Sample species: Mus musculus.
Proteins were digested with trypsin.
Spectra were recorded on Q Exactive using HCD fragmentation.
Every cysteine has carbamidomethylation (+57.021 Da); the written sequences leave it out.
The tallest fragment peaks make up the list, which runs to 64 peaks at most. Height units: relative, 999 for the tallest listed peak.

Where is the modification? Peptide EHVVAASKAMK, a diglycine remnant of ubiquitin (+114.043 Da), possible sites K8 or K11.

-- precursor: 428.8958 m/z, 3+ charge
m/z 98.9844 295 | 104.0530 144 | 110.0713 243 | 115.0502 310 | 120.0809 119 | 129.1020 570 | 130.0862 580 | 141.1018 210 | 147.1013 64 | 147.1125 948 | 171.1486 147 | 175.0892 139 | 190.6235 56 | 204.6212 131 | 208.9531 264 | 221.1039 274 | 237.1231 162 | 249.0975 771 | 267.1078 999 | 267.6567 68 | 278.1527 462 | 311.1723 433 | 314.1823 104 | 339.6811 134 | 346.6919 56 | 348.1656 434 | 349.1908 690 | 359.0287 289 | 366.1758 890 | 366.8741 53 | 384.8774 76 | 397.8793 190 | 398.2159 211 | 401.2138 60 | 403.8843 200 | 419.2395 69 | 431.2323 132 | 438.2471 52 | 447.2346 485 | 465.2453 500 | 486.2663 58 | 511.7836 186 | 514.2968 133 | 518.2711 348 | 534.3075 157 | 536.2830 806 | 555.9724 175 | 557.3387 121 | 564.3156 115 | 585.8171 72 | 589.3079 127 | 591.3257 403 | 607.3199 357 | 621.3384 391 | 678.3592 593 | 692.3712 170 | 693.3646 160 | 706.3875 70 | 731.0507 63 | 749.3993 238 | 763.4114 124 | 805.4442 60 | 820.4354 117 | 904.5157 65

K8 fits y1 at 147.1125, y2 at 278.1527 and y3 at 349.1908; the alternative, K11, fails to. The modified residue is K8: EHVVAASK[+114.0429]AMK.

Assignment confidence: firm
Peak identities: 147.11 y1, 278.15 y2, 349.19 y3, 591.33 y4, 678.36 y5, 339.68 y5^2, 749.40 y6, 820.44 y7, 267.11 b2, 366.18 b3, 465.25 b4, 536.28 b5, 607.32 b6, 129.10 y1-18, 130.09 y1-17, 249.10 b2-18, 348.17 b3-18, 447.23 b4-18, 518.27 b5-18, 589.31 b6-18, 314.18 int. K[+114.0429]A, 401.21 int. ASK[+114.0429], 104.05 Imm-M, 110.07 Imm-H